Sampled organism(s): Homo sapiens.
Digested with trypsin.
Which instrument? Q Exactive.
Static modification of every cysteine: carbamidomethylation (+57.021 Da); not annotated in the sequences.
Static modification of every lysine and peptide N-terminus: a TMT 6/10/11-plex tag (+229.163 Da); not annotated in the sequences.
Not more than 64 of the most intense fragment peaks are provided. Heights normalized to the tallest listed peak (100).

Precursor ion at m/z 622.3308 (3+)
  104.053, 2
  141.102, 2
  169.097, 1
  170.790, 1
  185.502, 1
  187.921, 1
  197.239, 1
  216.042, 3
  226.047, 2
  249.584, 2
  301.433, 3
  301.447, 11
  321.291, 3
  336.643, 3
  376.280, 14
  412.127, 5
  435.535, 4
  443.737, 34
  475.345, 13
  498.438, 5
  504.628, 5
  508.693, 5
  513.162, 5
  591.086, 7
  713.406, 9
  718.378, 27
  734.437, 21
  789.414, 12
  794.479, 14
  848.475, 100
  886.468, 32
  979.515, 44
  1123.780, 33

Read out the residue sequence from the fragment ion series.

The precursor appears at m/z 622.3308 with charge 3+; its neutral mass is 1863.971 Da.

y ions read from the C-terminal end; the starting point is water plus a proton (19.018):
y1 376.280: +357.262 = K(+229.16)
y2 475.345: +99.065 = V
y3 718.378: +243.033 = Y(+79.97)
y4 789.414: +71.036 = A
y5 886.468: +97.054 = P
Remainder from the last y ion to MH+: 978.51 = an unread stretch

b series, read from the N-terminus, beginning at a proton (1.007):
b(n) 734.437: +733.430 = an unread stretch
b(n) 848.475: +114.038 = N
b(n) 979.515: +131.040 = M

The steps fix [gap 733.430]NMPAY[Phospho]VK, where a mass stands for residues that they leave open.

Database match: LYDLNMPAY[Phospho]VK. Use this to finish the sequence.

[TMT6plex]-LYDL weighs 733.421, for the gap of 733.430.
Calculated mass 1863.961 Da; observed 1863.971 Da.

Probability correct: 99%
Fragment assignments:
848.475,b5
979.515,b6
443.737,y5++
886.468,y5
718.378,y3
734.437,b4
376.280,y1
475.345,y2
789.414,y4
412.127,int PAY[Phospho]
216.042,imm(Y(ph))
104.053,imm(M)
141.102,int PA-CO
169.097,int PA